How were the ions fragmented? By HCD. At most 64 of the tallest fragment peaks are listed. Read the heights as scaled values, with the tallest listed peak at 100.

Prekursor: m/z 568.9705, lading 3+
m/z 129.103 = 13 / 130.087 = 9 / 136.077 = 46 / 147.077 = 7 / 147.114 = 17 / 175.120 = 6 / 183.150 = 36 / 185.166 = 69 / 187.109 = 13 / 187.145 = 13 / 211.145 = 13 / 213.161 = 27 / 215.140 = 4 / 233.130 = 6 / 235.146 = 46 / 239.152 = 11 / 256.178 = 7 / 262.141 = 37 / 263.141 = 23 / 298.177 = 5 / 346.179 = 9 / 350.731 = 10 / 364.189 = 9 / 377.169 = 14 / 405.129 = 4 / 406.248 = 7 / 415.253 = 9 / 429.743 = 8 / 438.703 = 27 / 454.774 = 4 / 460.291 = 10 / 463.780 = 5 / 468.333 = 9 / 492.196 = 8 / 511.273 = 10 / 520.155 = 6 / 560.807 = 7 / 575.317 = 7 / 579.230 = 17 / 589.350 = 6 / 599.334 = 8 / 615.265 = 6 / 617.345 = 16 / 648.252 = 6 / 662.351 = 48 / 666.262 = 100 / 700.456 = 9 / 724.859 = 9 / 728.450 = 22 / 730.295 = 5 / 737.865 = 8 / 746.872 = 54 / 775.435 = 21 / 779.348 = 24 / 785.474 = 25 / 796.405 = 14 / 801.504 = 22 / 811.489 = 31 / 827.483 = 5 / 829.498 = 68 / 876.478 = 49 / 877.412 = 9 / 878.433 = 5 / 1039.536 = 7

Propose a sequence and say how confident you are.
LVVRPYTPISSDDDK - 99%

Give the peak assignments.
y1-H2O	129.103
y1-NH3	130.087
Y immonium	136.077
y1	147.114
int PI-CO	183.150
a2	185.166
int PI	211.145
b2	213.161
int VR	256.178
y2	262.141
int PIS	298.177
y3	377.169
int SSDD	405.129
b7-H2O++	406.248
b7++	415.253
y8++	438.703
b8-H2O++	454.774
b8++	463.780
b4	468.333
y4	492.196
y5	579.230
int PISSDD	615.265
y6-H2O	648.252
y6	666.262
a6	700.456
b6	728.450
y13-H2O++	737.865
y13++	746.872
y7	779.348
y14++	796.405
a7	801.504
b7-H2O	811.489
b7	829.498

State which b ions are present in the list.
b2, b4, b6, b7 and b8.

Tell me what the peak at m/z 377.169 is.
m/z 377.169 = y3; the last 3 residues (DDK), charge 1+.

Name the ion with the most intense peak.
The peak at m/z 666.262 is assigned to y6, which represents the last 6 residues (SSDDDK), charge 1+.

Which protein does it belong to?
NADH-cytochrome b5 reductase 3 (CYB5R3, P00387), residues 89 to 103.